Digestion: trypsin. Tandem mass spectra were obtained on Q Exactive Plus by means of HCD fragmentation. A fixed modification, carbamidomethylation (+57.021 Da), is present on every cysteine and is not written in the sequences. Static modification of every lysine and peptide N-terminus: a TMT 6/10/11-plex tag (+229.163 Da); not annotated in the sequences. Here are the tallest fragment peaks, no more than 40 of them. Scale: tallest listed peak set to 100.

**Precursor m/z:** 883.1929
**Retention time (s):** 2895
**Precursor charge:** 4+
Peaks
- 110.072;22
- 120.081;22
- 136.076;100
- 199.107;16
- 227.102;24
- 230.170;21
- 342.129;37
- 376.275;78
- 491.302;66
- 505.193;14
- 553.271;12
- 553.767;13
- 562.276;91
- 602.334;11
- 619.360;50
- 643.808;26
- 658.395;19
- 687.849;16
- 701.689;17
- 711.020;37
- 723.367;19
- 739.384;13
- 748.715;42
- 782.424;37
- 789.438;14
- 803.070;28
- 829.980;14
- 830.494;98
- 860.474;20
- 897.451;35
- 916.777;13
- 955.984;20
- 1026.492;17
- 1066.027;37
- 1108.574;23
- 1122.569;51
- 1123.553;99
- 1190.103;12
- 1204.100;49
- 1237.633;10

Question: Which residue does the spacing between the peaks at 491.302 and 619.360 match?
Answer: Taking the difference yields 128.058, in agreement with glutamine (Q), residue mass 128.059.

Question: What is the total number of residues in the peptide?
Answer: The peptide is 26 residues long.

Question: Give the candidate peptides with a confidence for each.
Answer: DLSIMAFTEHAPRPDGYIYPEDYQDK (firm, 99%)

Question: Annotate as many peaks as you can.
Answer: 110.072 (imm H); 120.081 (imm F); 136.076 (imm Y); 199.107 (internal PE-CO); 227.102 (internal PE); 230.170 (tag ion); 342.129 (internal PED); 376.275 (y1); 491.302 (y2); 505.193 (internal YPED); 553.271 (y7-H2O++); 553.767 (y7-NH3++); 562.276 (y7++); 602.334 (y3-NH3); 619.360 (y3); 643.808 (y8++); 658.395 (b4); 687.849 (b10++); 711.020 (b17+++); 723.367 (b11++); 748.715 (b18+++); 782.424 (y4); 789.438 (b5); 803.070 (b19+++); 860.474 (b6); 897.451 (y5); 916.777 (b22+++); 955.984 (b15++); 1026.492 (y6); 1066.027 (b17++); 1122.569 (b18++); 1123.553 (y7); 1204.100 (b19++); 1237.633 (b9)

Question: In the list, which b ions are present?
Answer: b4, b5, b6, b9, b10, b11, b15, b17, b18, b19 and b22.

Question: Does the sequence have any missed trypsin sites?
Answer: None present.

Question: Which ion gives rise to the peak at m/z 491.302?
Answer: The annotation at m/z 491.302 is y2, which stands for the last 2 residues (DK), charge 1+.